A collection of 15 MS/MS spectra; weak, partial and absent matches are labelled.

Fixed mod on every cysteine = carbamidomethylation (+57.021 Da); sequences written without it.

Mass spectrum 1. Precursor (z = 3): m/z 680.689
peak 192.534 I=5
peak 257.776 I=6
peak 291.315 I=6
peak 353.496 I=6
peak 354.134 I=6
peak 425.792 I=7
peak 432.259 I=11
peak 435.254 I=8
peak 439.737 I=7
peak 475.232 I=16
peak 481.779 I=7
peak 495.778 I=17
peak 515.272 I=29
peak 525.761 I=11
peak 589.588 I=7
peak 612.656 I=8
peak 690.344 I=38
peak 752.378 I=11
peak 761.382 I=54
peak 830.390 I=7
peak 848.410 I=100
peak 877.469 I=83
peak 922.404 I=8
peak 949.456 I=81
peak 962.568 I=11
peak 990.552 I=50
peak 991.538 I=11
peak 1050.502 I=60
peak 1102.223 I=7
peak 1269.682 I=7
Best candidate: FGPGRPPPALTTSAEEERK, 90%
Calculated monoisotopic mass: 2039.0436 Da
Species: Nitrososphaera viennensis
Precursor neutral mass: 2039.045 Da
What each peak is: y3 (432.259) | y5 (690.344) | y6 (761.382) | y7 (848.410) | y8 (949.456) | y8^2 (475.232) | y9 (1050.502) | y9^2 (525.761) | y17^3 (612.656) | b5 (515.272) | b9 (877.469) | b10 (990.552) | b10^2 (495.778) | y7-H2O (830.390)

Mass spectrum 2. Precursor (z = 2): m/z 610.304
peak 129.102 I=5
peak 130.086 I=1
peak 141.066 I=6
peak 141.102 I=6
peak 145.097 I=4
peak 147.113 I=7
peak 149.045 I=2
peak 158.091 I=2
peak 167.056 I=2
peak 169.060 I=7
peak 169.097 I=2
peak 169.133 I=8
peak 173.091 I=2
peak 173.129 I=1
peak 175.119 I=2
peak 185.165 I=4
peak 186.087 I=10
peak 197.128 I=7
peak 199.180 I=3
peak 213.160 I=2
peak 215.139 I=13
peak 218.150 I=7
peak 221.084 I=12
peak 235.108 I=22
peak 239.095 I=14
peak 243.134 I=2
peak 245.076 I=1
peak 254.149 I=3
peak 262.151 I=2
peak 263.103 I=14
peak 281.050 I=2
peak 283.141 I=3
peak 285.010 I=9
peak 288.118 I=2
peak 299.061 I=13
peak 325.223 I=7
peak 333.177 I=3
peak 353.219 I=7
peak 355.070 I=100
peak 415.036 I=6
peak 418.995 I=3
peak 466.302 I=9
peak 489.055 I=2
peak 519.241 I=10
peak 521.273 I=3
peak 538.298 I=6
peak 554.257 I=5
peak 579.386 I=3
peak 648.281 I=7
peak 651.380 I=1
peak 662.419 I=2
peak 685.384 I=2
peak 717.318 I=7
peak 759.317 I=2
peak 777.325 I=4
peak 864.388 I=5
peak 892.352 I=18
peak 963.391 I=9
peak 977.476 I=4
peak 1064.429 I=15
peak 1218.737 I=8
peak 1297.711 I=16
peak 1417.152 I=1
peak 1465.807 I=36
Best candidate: EILFYYESR, 90%
Calculated monoisotopic mass: 1218.5921 Da
Species: Nitrososphaera viennensis
Precursor neutral mass: 1218.593 Da
What each peak is: y1 (175.119) | y2 (262.151) | y4 (554.257) | y5 (717.318) | y6 (864.388) | y7 (977.476) | b2 (243.134) | y1-NH3 (158.091) | a2 (215.139)

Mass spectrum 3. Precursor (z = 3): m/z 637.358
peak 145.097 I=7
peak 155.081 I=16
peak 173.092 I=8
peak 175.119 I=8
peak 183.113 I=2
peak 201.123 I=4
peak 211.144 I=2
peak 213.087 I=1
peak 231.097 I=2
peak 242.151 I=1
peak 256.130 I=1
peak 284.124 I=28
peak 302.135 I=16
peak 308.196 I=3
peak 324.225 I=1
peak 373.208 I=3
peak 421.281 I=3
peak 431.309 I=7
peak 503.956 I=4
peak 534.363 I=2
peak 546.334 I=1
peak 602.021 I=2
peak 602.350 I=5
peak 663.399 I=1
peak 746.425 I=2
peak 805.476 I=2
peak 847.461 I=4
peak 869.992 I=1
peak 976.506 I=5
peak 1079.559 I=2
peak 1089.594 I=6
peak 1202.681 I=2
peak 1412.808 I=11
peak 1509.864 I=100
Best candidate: ATEVPPLLLETAEDKKR, 99%
Calculated monoisotopic mass: 1909.0520 Da
Species: Nitrososphaera viennensis
Precursor neutral mass: 1909.052 Da
What each peak is: y1 (175.119) | y3 (431.309) | y4 (546.334) | y7 (847.461) | y8 (976.506) | y9 (1089.594) | y10 (1202.681) | y12 (1412.808) | y13 (1509.864) | b2 (173.092) | b3 (302.135) | b2-H2O (155.081) | b3-H2O (284.124) | a2 (145.097) | internal PL (211.144) | internal TE-H2O (213.087) | internal TE (231.097) | internal PPL (308.196) | internal PPLL (421.281) | internal PPLLL (534.363)

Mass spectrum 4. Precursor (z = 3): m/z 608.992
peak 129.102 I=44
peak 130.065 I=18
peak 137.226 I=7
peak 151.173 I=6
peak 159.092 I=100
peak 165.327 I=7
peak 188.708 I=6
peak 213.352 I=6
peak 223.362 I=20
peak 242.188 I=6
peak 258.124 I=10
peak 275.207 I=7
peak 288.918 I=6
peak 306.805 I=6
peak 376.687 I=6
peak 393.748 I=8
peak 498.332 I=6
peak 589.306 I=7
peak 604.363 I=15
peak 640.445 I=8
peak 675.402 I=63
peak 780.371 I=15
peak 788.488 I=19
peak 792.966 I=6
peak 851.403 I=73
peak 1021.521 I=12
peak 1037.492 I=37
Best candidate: FDDRFVAWLASELKK, 90%
Calculated monoisotopic mass: 1823.9570 Da
Species: Nitrososphaera viennensis
Precursor neutral mass: 1823.954 Da
What each peak is: y2 (275.207) | y5 (604.363) | y6 (675.402) | y7 (788.488) | b6 (780.371) | b7 (851.403) | b8 (1037.492) | y1-H2O (129.102) | internal LK (242.188) | internal AW (258.124) | imm. W (159.092)

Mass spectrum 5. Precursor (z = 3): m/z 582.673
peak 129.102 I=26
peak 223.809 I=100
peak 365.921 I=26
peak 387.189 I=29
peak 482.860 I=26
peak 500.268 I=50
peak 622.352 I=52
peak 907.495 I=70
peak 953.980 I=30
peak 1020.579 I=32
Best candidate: ILSADIILDGIFGTGIK, 90%
Calculated monoisotopic mass: 1744.9975 Da
Species: Nitrososphaera viennensis
Precursor neutral mass: 1744.997 Da
What each peak is: y6 (622.352) | y9 (907.495) | y10 (1020.579) | b5 (500.268) | y1-H2O (129.102) | internal LSAD (387.189)

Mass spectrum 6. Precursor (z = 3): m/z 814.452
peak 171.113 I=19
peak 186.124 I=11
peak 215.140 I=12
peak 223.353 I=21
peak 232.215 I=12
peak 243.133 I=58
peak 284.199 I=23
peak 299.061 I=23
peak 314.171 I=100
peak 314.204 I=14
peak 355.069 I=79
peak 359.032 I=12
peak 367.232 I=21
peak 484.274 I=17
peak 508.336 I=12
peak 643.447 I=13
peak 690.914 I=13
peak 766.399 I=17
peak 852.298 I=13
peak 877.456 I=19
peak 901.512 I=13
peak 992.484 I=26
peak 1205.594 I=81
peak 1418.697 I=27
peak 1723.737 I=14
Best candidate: AVLEALLSIINVNVDMSNLEKR, 90%
Calculated monoisotopic mass: 2440.3359 Da
Species: Nitrososphaera viennensis
Precursor neutral mass: 2440.334 Da
What each peak is: y7 (877.456) | y8 (992.484) | y10 (1205.594) | y12 (1418.697) | y13^2 (766.399) | b2 (171.113) | b3 (284.199) | b5 (484.274) | internal LEA (314.171)

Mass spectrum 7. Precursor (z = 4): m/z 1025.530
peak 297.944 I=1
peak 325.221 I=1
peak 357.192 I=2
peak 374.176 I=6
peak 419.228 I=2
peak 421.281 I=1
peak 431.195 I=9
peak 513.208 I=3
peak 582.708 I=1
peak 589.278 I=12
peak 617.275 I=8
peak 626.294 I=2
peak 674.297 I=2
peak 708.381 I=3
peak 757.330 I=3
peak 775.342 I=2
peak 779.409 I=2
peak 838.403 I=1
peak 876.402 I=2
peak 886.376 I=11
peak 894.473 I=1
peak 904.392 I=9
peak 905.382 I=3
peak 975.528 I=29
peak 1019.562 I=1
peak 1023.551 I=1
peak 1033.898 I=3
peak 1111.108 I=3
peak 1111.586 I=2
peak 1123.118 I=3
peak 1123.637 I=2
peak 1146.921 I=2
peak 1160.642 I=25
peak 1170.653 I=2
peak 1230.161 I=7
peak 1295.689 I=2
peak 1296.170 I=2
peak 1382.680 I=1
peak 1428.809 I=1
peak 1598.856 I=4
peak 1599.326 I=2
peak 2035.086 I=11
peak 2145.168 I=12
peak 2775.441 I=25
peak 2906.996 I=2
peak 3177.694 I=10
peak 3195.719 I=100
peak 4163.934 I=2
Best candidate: MELGWGTEPPLLGQMNTVVVEVTRVSDGKPVANAFASAK, 90%
Calculated monoisotopic mass: 4098.0918 Da
Species: Nitrososphaera viennensis
Precursor neutral mass: 4098.091 Da
What each peak is: y8 (779.409) | y10 (975.528) | y12 (1160.642) | y20^2 (1023.551) | y21 (2145.168) | y24^2 (1230.161) | y25^2 (1295.689) | y27 (2775.441) | y31 (3195.719) | b3 (374.176) | b4 (431.195) | b5 (617.275) | b6 (674.297) | b7 (775.342) | b8 (904.392) | y31-H2O (3177.694) | b7-H2O (757.330) | b8-H2O (886.376) | a5 (589.278) | internal KPV (325.221) | internal LGW (357.192) | internal PPLL (421.281)

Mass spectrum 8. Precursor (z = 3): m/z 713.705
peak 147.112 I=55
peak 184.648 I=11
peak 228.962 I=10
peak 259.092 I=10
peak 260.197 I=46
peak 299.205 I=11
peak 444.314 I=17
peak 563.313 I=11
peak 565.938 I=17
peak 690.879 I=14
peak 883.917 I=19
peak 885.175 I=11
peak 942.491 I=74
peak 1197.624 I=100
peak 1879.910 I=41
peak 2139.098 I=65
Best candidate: KGIQESIADERESHDALLK, 90%
Calculated monoisotopic mass: 2138.0968 Da
Species: Nitrososphaera viennensis
Precursor neutral mass: 2138.093 Da
What each peak is: y1 (147.112) | y2 (260.197) | y4 (444.314) | y10 (1197.624) | b3 (299.205) | b9 (942.491) | b16^2 (883.917) | b17 (1879.910) | precursor (2139.098)

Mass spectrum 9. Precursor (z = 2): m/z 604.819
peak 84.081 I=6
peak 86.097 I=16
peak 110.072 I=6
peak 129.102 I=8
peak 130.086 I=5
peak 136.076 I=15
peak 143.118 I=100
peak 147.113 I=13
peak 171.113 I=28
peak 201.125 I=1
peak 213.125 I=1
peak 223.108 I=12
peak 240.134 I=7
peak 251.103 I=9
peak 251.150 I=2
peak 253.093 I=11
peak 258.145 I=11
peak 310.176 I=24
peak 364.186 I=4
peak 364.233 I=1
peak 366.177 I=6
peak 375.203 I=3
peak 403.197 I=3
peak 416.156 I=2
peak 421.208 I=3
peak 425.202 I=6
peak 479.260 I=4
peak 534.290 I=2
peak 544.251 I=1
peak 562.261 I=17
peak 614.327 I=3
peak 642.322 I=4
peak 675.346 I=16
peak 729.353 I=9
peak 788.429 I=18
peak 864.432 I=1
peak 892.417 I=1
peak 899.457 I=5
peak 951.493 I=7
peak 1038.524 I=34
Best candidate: GISYLLHDYK, 99%
Calculated monoisotopic mass: 1207.6237 Da
Species: Nitrososphaera viennensis
Precursor neutral mass: 1207.623 Da
What each peak is: y1 (147.113) | y2 (310.176) | y3 (425.202) | y4 (562.261) | y5 (675.346) | y6 (788.429) | y7 (951.493) | y8 (1038.524) | b2 (171.113) | b3 (258.145) | b4 (421.208) | b5 (534.290) | b8 (899.457) | y1-H2O (129.102) | y1-NH3 (130.086) | y4-H2O (544.251) | b3-H2O (240.134) | b4-H2O (403.197) | a2 (143.118) | internal IS (201.125) | internal SY-CO (223.108) | internal SY (251.103) | internal LH (251.150) | internal HD (253.093) | internal ISY (364.186) | internal LLH (364.233) | internal LHD (366.177) | internal HDY (416.156) | internal LLHD (479.260) | imm. K-NH3 (84.081) | imm. L/I (86.097) | imm. H (110.072) | imm. Y (136.076)

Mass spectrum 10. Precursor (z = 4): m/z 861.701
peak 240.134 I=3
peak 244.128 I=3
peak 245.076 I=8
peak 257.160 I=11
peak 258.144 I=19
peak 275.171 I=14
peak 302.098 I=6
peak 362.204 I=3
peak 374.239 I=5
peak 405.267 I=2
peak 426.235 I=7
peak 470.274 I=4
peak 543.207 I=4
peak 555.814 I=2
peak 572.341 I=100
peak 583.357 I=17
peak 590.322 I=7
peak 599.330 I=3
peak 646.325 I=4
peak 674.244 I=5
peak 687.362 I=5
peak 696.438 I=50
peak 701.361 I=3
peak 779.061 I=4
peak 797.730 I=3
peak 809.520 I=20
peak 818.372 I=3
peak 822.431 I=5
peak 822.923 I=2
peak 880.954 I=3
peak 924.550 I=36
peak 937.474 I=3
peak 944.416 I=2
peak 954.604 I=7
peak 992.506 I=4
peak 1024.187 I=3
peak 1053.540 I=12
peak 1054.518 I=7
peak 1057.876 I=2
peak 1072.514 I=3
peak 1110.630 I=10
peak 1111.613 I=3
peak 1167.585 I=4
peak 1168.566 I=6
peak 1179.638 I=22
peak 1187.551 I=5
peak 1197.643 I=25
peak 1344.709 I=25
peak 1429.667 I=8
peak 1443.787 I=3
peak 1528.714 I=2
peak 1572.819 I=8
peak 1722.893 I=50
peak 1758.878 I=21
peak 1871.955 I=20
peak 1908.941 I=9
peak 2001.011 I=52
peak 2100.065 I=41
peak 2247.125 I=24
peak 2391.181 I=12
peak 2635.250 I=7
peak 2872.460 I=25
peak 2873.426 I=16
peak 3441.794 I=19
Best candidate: SKNNNVTIGVLGFQGDIEENVAATRQALDELK, 60%
Precursor neutral mass: 3442.775 Da
What each peak is: y19 (2100.065) | y20 (2247.125) | y27^2 (1443.787) | b12 (1197.643) | b12^2 (599.330) | b13 (1344.709) | b16^2 (822.923) | y4-NH3^2 (244.128) | b12-H2O (1179.638) | b12-H2O^2 (590.322)

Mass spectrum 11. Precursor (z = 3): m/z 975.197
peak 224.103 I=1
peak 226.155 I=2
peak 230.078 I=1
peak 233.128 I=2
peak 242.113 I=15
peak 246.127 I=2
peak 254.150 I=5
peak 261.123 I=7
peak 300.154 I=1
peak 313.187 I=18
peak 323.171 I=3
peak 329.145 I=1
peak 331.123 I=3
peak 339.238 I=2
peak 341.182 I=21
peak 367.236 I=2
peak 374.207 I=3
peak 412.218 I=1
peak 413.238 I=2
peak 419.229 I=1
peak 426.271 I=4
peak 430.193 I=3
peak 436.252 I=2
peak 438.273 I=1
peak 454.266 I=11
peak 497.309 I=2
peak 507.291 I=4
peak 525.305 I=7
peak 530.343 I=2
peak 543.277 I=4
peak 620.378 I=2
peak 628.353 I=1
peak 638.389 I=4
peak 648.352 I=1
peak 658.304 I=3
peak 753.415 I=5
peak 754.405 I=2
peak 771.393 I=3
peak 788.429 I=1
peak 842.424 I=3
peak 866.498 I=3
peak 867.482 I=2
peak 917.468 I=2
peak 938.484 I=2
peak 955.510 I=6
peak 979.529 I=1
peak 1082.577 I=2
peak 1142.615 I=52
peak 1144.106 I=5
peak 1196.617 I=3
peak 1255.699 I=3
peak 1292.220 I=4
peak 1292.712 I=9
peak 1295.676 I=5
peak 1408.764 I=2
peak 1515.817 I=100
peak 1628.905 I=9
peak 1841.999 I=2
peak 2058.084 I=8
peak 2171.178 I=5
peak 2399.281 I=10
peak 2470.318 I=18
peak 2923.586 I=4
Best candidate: SPGVIALDITDNVIPYIPKEEEKVQR, 99%
Calculated monoisotopic mass: 2922.5702 Da
Species: Nitrososphaera viennensis
Precursor neutral mass: 2922.569 Da
What each peak is: y4 (530.343) | y6 (788.429) | y7 (917.468) | y9 (1142.615) | y10 (1255.699) | y10^2 (628.353) | y12 (1515.817) | y13 (1628.905) | y15 (1841.999) | y17 (2058.084) | y18 (2171.178) | y20 (2399.281) | y21 (2470.318) | b3 (242.113) | b4 (341.182) | b5 (454.266) | b6 (525.305) | b7 (638.389) | b8 (753.415) | b9 (866.498) | b11 (1082.577) | b12 (1196.617) | b13 (1295.676) | b14 (1408.764) | y6-NH3 (771.393) | b3-H2O (224.103) | b4-H2O (323.171) | b5-H2O (436.252) | b6-H2O (507.291) | b7-H2O (620.378) | a4 (313.187) | a5 (426.271) | a6 (497.309) | precursor (2923.586) | internal PK (226.155) | internal DN (230.078) | internal PY-CO (233.128) | internal PGV (254.150) | internal PY (261.123) | internal ALD (300.154) | internal DNV (329.145) | internal TDN (331.123) | internal IPK (339.238) | internal PGVI (367.236) | internal IPY (374.207) | internal IALD (413.238) | internal TDNV (430.193) | internal PGVIA (438.273)

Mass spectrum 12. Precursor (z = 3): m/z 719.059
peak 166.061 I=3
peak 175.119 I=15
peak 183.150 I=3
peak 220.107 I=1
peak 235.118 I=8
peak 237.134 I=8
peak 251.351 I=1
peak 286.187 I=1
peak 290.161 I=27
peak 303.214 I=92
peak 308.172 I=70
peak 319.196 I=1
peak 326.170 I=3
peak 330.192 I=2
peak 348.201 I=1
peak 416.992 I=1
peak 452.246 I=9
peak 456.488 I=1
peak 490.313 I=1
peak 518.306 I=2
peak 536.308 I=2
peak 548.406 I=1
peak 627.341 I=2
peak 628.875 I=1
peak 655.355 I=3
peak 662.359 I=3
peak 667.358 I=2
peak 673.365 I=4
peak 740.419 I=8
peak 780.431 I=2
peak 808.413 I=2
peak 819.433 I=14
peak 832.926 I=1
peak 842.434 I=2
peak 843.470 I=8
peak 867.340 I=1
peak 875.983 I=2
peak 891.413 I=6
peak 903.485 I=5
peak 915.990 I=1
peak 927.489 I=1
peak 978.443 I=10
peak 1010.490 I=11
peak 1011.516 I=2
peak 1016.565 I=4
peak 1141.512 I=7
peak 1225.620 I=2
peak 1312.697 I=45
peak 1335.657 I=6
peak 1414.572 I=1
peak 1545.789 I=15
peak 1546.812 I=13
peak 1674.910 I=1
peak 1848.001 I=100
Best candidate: AVHPLPIDPTGRVESAPDKR, 90%
Calculated monoisotopic mass: 2154.1546 Da
Species: Nitrososphaera viennensis
Precursor neutral mass: 2154.155 Da
What each peak is: y1 (175.119) | y2 (303.214) | y6 (673.365) | y12 (1312.697) | y15^2 (819.433) | y16^2 (875.983) | y17 (1848.001) | y18^3 (662.359) | b3 (308.172) | b5 (518.306) | b8 (843.470) | y2-NH3 (286.187) | y6-H2O (655.355) | y17-NH3^2 (915.990) | b3-H2O (290.161) | a5 (490.313) | internal HP (235.118) | internal VH (237.134) | internal PID (326.170) | internal HPL (348.201) | internal PLPID (536.308)

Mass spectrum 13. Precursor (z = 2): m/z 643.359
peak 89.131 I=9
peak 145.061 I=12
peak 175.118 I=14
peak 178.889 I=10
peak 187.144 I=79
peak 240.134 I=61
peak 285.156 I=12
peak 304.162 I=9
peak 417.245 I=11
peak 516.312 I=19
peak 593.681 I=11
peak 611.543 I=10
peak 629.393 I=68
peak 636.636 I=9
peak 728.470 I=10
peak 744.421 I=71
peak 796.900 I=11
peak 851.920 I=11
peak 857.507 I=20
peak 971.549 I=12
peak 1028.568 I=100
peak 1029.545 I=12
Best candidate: LEREELVEIR, 90%
Calculated monoisotopic mass: 1284.7038 Da
Species: Nitrososphaera viennensis
Precursor neutral mass: 1284.703 Da
What each peak is: y1 (175.118) | y3 (417.245) | y4 (516.312) | y5 (629.393)

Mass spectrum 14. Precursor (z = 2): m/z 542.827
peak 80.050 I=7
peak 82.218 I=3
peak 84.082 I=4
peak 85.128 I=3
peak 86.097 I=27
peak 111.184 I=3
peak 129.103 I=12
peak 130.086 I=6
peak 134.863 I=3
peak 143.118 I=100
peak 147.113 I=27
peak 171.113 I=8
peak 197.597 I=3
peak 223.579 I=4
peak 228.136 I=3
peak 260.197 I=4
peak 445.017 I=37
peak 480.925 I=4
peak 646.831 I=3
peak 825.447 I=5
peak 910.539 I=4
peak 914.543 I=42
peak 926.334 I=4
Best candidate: GIGSTRPGVLK, 90%
Calculated monoisotopic mass: 1083.6400 Da
Species: Nitrososphaera viennensis
Precursor neutral mass: 1083.639 Da
What each peak is: y1 (147.113) | y2 (260.197) | y9 (914.543) | b2 (171.113) | b3 (228.136) | y1-H2O (129.103) | y1-NH3 (130.086) | a2 (143.118) | imm. K-NH3 (84.082) | imm. L/I (86.097)

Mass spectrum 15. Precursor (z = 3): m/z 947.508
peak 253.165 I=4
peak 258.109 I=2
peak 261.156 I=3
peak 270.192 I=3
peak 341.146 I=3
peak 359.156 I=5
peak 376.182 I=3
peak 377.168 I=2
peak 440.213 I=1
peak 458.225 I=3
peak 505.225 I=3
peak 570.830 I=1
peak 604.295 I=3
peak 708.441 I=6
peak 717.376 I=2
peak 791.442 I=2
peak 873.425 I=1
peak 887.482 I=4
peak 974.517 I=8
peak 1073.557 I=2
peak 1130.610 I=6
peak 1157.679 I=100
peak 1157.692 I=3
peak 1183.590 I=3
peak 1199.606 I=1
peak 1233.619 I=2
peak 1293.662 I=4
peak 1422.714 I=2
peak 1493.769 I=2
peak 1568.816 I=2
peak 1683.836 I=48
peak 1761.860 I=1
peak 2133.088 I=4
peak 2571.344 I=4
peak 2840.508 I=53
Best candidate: IRPLIDNGTISSWDDPRLPTLSAFR, 60%
Precursor neutral mass: 2839.502 Da
What each peak is: y7 (791.442) | y10 (1157.679) | y19 (2133.088) | y23 (2571.344) | b2 (270.192) | b6 (708.441) | b14 (1568.816) | b15 (1683.836) | y10-NH3^2 (570.830) | b2-NH3 (253.165) | precursor (2840.508)

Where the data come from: Sample organism: Nitrososphaera viennensis EN76. Biomass filtered, bead-beating lysis, TRIzol protein extraction, methanol/acetone wash, in-solution Lys-C/trypsin digestion, desalting; 0.5 µg peptides on EASY-Spray C18, label-free DDA HCD on Q Exactive Plus. Enzyme used for proteolysis: trypsin. Acquisition instrument: Q Exactive Plus. The software merged each recognised isotope cluster into one peak at charge 1.